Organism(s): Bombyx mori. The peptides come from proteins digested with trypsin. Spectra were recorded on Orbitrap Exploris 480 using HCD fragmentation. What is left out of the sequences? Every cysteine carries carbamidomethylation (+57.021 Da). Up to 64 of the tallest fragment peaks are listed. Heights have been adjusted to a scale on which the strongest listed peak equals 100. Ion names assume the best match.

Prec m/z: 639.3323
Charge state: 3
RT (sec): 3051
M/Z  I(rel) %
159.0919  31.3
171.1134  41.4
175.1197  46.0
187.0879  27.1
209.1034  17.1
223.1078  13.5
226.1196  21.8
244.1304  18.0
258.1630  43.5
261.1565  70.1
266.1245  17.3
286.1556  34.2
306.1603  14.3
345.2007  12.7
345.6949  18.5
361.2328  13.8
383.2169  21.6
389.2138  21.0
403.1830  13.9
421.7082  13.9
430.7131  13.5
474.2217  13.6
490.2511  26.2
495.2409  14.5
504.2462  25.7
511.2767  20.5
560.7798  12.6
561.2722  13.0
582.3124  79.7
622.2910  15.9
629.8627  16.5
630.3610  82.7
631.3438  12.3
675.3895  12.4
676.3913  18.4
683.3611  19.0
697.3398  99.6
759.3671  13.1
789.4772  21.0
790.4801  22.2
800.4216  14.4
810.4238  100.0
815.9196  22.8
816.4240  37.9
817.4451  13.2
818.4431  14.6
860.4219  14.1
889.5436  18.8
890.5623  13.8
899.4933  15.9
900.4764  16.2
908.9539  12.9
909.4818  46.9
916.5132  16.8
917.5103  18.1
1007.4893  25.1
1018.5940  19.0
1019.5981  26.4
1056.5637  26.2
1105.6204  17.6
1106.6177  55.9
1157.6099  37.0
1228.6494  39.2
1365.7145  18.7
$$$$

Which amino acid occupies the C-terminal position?
R (arginine).

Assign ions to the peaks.
175.1197 [y1 +R], 383.2169 [y3 +HA], 511.2767 [y4 +Q], 582.3124 [y5 +A], 697.3398 [y6 +D], 810.4238 [y7 +L], 1056.5637 [y9 +FV], 1157.6099 [y10 +T], 1228.6494 [y11 +A], 1365.7145 [y12 +H], 683.3611 [y12^2], 815.9196 [y15^2 +AGH], 908.9539 [y16^2 +W], 286.1556 [b2 +VW], 759.3671 [b7], 860.4219 [b8 +T], 430.7131 [b8^2], 1007.4893 [b9 +F], 504.2462 [b9^2], 421.7082 [b8-H2O^2], 495.2409 [b9-H2O^2], 258.1630 [a2], 209.1034 [internal-HA], 266.1245 [internal-QH], 403.1830 [internal-AGHH], 159.0919 [imm. W], 816.4240 [y15^2 iso1]

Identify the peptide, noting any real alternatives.
VWAGHHATFVLDAQHAR
Posterior probability: 90%

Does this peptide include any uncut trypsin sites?
Count: 0.

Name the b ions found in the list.
b2, b7, b8 and b9.

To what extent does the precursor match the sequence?
The calculated m/z is 639.3273, so the error is +7.8 ppm.